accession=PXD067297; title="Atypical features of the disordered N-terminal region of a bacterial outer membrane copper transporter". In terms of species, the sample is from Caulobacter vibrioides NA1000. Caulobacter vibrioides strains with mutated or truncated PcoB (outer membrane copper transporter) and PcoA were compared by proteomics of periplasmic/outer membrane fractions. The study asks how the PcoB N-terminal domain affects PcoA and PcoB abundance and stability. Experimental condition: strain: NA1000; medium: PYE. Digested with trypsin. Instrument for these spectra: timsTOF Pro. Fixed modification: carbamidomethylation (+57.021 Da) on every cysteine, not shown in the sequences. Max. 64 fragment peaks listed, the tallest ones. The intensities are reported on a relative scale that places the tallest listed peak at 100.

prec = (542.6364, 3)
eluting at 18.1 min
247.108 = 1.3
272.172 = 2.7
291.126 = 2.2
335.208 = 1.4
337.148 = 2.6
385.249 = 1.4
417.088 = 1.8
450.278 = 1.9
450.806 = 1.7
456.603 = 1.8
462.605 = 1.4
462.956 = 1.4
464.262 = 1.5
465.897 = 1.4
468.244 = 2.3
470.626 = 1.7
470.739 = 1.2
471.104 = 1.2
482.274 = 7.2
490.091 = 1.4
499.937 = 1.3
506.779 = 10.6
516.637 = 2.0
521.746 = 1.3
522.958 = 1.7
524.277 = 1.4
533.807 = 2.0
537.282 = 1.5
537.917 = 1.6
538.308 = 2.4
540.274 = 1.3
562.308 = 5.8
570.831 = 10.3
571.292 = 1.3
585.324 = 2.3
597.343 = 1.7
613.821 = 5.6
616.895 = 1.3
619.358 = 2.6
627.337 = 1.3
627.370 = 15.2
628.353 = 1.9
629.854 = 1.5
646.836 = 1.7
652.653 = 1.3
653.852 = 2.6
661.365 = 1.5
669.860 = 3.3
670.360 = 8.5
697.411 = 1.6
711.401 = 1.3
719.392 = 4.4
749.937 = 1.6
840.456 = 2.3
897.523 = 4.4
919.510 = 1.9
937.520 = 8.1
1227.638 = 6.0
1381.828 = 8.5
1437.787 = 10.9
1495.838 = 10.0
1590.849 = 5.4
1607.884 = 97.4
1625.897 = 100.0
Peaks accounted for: 272.172 is y2+ +PR | 335.208 is y5++ +QIR | 897.523 is y7+ +EV | 506.779 is y8++ +D | 570.831 is y9++ +K | 627.370 is y10++ +L | 1381.828 is y11+ +K | 562.308 is y9-NH3++ | 468.244 is b4-H2O+ | 470.739 is b8-NH3++ | 1625.897 is prec+
Matches:
* EDKLKDEVQIRPR 99%
Mods: none; Explained intensity: 41%; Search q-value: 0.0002; Protein's organism: Caulobacter vibrioides; Measured neutral mass: 1624.887 Da; Order not fixed by the main ion series: E1-D2, E7-V8, Q9-R11, P12-R13